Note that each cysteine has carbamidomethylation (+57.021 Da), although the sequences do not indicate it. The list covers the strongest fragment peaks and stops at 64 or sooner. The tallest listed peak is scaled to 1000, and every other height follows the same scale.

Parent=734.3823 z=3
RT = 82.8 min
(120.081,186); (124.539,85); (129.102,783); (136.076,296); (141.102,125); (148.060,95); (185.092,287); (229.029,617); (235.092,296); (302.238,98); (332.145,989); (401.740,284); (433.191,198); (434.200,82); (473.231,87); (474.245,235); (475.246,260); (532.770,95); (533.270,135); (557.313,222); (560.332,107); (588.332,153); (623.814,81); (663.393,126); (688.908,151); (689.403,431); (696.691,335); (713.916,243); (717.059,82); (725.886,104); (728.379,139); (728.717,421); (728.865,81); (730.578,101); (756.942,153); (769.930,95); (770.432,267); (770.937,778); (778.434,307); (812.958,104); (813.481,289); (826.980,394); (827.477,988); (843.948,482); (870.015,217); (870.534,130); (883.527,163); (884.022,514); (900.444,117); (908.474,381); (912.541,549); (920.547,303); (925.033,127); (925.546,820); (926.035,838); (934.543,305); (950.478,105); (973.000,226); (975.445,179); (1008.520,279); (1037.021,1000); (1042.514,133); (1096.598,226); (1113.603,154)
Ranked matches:
1. KGAEEMETVIPVDVMRRAGI 99%
Theoretical neutral mass: 2200.1344 Da
Mass error: -4.2 ppm
Matched intensity: 28%
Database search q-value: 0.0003
Observed mass: 2200.125 Da
Order not shown by the fragments: P11-D13, V14-I20
Labelled peaks: {"y7²⁺": 401.740, "y10": 1113.603, "y10²⁺": 557.313, "y12²⁺": 663.393, "y13²⁺": 713.916, "y14²⁺": 778.434, "y15²⁺": 843.948, "y16²⁺": 908.474, "y17²⁺": 973.000, "y18²⁺": 1008.520, "y19²⁺": 1037.021, "b9": 975.445, "y10-NH3": 1096.598, "y14-NH3²⁺": 769.930, "b3-H2O²⁺": 120.081, "b4-NH3²⁺": 185.092, "p-H2O³⁺": 728.379, "p-NH3³⁺": 728.717}

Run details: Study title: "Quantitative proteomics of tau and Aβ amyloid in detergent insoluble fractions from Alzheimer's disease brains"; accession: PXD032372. Species of origin: Homo sapiens. Sample details: material: frontal cortex; clinical group: Alzheimer's disease. enzyme=Lys-N. Fragmentation by HCD; spectra measured on Orbitrap Eclipse.